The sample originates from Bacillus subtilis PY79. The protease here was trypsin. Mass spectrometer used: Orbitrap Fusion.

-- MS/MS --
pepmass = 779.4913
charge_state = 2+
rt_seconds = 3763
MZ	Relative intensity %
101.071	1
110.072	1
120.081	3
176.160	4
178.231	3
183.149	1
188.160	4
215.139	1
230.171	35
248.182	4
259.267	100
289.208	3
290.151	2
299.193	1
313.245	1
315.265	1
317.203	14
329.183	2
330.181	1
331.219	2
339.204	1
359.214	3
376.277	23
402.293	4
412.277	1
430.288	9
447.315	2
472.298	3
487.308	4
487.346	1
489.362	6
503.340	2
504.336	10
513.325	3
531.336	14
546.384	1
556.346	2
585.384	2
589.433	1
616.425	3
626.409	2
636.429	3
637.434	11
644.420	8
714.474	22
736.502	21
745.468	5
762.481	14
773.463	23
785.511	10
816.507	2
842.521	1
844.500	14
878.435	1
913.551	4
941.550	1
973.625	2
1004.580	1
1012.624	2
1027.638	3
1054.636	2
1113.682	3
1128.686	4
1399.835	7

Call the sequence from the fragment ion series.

Neutral precursor mass: 1556.968 Da, from m/z 779.4913 at charge 2+.

Start at 19.018 (water plus a proton) and follow the y series from the C-terminus:
y1 376.277: +357.259 = K(+229.16)
y2 504.336: +128.059 = Q
y4 714.474: +210.138 = a gap consistent with L/I + P
y5 785.511: +71.037 = A
y7 1027.638: +242.127 = a gap consistent with E + L/I
y8 1128.686: +101.048 = T
Difference between MH+ and the last y ion: 429.29 = a gap consistent with L/I + S, or T + V, after taking off the terminal +229.16

From the N-terminus, the b series, with one proton (1.007) as its origin:
b1 317.203: +316.196 = S with the terminal +229.16
b2 430.288: +113.085 = L/I
b3 531.336: +101.048 = T
b4 644.420: +113.084 = L/I
b5 773.463: +129.043 = E
b6 844.500: +71.037 = A
b7 941.550: +97.050 = P
b8 1054.636: +113.086 = L/I
Final b -> MH+ less water: 485.33 = a gap consistent with K(+229.16) + Q

Match: (+229.16)-SITLEAPIQK(+229.16), calculated mass 1556.954 Da. Note that the steps do not separate L from I.

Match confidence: highly likely
Fragment assignments:
- 101.071: immonium Q
- 230.171: intact tag
- 289.208: a1
- 317.203: b1
- 339.204: int. PIQ
- 376.277: y1
- 402.293: a2
- 412.277: b2-H2O
- 430.288: b2
- 487.308: y2-NH3
- 503.340: a3
- 504.336: y2
- 513.325: b3-H2O
- 531.336: b3
- 616.425: a4
- 626.409: b4-H2O
- 644.420: b4
- 714.474: y4
- 745.468: a5
- 773.463: b5
- 785.511: y5
- 816.507: a6
- 844.500: b6
- 941.550: b7
- 1027.638: y7
- 1054.636: b8
- 1128.686: y8